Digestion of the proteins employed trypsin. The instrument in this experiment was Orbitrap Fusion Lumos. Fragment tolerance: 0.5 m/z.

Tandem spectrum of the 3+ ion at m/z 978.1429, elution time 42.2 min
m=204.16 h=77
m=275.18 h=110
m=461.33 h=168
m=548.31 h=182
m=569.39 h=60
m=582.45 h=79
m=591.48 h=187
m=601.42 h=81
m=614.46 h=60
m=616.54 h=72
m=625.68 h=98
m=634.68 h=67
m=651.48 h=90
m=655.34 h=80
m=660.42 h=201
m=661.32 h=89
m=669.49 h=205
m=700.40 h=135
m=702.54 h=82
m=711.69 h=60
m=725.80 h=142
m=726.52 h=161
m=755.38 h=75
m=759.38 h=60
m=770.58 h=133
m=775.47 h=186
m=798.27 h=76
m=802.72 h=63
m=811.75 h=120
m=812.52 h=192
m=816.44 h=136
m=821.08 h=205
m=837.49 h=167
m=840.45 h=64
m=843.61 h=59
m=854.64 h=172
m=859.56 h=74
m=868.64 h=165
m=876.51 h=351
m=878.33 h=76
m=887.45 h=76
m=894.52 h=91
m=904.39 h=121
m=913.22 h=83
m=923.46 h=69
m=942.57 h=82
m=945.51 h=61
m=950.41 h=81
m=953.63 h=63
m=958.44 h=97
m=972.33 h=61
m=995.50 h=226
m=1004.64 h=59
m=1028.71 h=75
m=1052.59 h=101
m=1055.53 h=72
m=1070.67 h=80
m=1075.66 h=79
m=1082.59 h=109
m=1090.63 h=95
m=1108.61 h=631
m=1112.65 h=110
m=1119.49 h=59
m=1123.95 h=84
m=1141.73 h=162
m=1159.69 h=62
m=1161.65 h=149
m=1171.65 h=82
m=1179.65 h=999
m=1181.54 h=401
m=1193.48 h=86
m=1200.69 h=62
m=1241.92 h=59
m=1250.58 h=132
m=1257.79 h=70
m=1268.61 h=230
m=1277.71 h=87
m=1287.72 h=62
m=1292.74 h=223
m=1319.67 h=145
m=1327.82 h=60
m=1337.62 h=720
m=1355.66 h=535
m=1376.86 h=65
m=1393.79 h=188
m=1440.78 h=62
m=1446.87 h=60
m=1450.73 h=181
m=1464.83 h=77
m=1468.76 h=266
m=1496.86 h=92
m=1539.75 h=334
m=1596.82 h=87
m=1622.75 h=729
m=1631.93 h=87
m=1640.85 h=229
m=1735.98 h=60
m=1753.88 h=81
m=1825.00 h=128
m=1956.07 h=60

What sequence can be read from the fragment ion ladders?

Converting the precursor at m/z 978.1429 (3+) to neutral mass gives 2931.407 Da.

In the y series, reading runs from the C-terminus and begins at water plus a proton (19.018):
y2 204.16: +185.14 = a gap that may be A + N, or G + K/Q (this step gives no order)
y3 275.18: +71.02 = A
y4 461.33: +186.15 = W
y5 548.31: +86.98 = S
y7 775.47: +227.16 = a gap that may be A + R, or K/Q + V, or L/I + N (this step gives no order)
y8 876.51: +101.04 = T
y10 1108.61: +232.10 = a gap that may be M + T (this step gives no order)
y11 1179.65: +71.04 = A
y12 1292.74: +113.09 = L/I
y13 1393.79: +101.05 = T
y14 1464.83: +71.04 = A
MH+ minus the last y ion: 1467.58 = residues left unassigned

From a start of one proton (1.007), the b ions read from the N-terminal end:
b(n) 601.42: +600.41 = residues left unassigned
b(n) 700.40: +98.98 = V
b(n) 837.49: +137.09 = H
b(n) 894.52: +57.03 = G
b(n) 995.50: +100.98 = T
b(n) 1052.59: +57.09 = G
b(n) 1181.54: +128.95 = E
b(n) 1268.61: +87.07 = S
b(n) 1355.66: +87.05 = S
b(n) 1468.76: +113.10 = L/I
b(n) 1539.75: +70.99 = A
b(n) 1640.85: +101.10 = T
b(n) 1753.88: +113.03 = L/I
b(n) 1825.00: +71.12 = A
b(n) 1956.07: +131.07 = M

Joining the ladders at b 1956.07 and y 876.51: 100.84 = T

Reading, N- to C-terminus: [600.41 Da]VHGTGESSLATLAMTT[227.16 Da]SWA[185.14 Da] (unresolved stretches are given as masses). I and L are not distinguished.

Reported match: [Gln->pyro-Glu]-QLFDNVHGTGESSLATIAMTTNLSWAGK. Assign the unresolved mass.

The gap of 600.41 is [Gln->pyro-Glu]-QLFDN, calculated 600.254.
The gap of 227.16 is NL, calculated 227.127.
The gap of 185.14 is GK, calculated 185.116.
Calculated mass 2931.407 Da; observed 2931.407 Da.

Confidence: secure
Identified fragments: 204.16 y2, 275.18 y3, 461.33 y4, 548.31 y5, 591.48 b11++, 601.42 b5, 700.40 b6, 725.80 b14-H2O++, 770.58 b15++, 775.47 y7, 816.44 y24+++, 821.08 b16++, 837.49 b7, 854.64 y25+++, 859.56 y8-NH3, 868.64 b17-H2O++, 876.51 y8, 894.52 b8, 913.22 b18++, 972.33 precursor-H2O+++, 995.50 b9, 1052.59 b10, 1070.67 b21-H2O++, 1090.63 y10-H2O, 1108.61 y10, 1161.65 y11-H2O, 1179.65 y11, 1181.54 b11, 1193.48 b23++, 1250.58 b12-H2O, 1268.61 b12, 1292.74 y12, 1337.62 b13-H2O, 1355.66 b13, 1393.79 y13, 1446.87 y14-H2O, 1450.73 b14-H2O, 1464.83 y14, 1468.76 b14, 1539.75 b15, 1622.75 b16-H2O, 1640.85 b16, 1735.98 b17-H2O, 1753.88 b17, 1825.00 b18, 1956.07 b19